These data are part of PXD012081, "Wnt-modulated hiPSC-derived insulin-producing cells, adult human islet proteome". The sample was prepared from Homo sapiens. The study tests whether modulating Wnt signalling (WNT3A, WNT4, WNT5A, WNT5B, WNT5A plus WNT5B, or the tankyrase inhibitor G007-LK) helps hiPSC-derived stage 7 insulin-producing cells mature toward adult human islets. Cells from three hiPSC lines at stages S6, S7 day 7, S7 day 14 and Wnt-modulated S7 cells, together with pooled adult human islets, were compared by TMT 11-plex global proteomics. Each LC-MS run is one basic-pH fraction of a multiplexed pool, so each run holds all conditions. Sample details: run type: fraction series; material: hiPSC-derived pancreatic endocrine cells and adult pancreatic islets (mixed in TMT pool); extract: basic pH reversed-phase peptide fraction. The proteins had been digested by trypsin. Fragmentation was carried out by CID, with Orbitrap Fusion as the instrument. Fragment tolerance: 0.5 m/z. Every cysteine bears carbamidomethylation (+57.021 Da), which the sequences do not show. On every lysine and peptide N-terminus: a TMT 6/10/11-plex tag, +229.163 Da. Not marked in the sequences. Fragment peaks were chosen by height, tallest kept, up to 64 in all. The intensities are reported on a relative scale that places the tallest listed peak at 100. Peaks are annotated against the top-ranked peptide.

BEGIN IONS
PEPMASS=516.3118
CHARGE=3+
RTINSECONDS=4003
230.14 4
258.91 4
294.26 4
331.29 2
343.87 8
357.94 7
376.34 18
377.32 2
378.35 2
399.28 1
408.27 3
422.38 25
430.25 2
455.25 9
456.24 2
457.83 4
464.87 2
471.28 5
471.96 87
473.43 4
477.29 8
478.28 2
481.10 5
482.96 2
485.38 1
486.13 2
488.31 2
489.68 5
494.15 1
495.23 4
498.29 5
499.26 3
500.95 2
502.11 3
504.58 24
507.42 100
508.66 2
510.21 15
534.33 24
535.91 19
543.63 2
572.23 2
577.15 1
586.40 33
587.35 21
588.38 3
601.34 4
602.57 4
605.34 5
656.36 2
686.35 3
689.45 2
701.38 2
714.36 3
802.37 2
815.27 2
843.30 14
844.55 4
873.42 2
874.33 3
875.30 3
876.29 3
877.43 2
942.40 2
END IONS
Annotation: 343.87 is y5-H2O^2; 376.34 is y1; 377.32 is y1 M+1; 422.38 is b6^2; 471.96 is b7^2; 477.29 is y2; 478.28 is y2 M+1; 498.29 is b8-H2O^2; 507.42 is b8^2; 510.21 is parent-H2O^3; 534.33 is y3; 535.91 is b9^2; 586.40 is b10^2; 601.34 is b4; 605.34 is y4; 714.36 is b5
Rank 1: SGQVLEVAGTK (0.99)
Modified residues: only the fixed ones
Molecular formula: C62[13C]8H121N15[15N]2O21
Share of listed intensity explained: 65%
Bond coverage: 7 of 10